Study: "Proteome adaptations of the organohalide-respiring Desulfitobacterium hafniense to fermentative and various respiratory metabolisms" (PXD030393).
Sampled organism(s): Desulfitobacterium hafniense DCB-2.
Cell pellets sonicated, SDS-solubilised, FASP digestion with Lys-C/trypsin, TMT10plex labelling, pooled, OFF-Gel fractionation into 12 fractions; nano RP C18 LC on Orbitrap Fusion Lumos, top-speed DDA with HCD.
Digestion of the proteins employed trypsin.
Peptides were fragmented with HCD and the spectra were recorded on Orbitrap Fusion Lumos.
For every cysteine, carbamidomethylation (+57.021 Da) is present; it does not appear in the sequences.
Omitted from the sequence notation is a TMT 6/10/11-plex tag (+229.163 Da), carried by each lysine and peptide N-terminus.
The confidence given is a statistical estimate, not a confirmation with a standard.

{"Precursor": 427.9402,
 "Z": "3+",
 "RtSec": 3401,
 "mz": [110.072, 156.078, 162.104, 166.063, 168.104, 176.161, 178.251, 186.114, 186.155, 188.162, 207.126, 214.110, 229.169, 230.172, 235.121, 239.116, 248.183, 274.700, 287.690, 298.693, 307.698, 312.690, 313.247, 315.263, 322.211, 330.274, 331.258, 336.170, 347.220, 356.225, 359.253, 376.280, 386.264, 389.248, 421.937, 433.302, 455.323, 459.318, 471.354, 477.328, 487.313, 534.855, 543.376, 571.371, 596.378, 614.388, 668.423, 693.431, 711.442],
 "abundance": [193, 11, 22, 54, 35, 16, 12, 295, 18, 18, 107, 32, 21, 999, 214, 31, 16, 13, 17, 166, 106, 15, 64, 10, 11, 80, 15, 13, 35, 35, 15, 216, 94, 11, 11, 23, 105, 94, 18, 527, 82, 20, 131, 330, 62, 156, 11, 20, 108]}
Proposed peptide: LIDPHTK
Match probability: 0.95
Other contenders: nothing close
Explained intensity: 76%
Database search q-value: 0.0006
Source protein: Ribonucleoside-diphosphate reductase (Dhaf_0267, B8G0R6)
Species: Desulfitobacterium hafniense
Order not shown by the fragments: L1-D3
Annotated peaks: 376.280 is y_1, 477.328 is y_2, 614.388 is y_3, 307.698 is y_3++, 711.442 is y_4, 356.225 is y_4++, 571.371 is b_3, 668.423 is b_4, 359.253 is y_1-NH3, 459.318 is y_2-H2O, 596.378 is y_3-H2O, 298.693 is y_3-H2O++, 693.431 is y_4-H2O, 347.220 is y_4-H2O++, 315.263 is a_1, 543.376 is a_3, 421.937 is precursor-H2O+++, 207.126 is internal PH-CO, 235.121 is internal PH, 239.116 is internal HT, 336.170 is internal PHT, 110.072 is immonium H, 230.172 is intact tag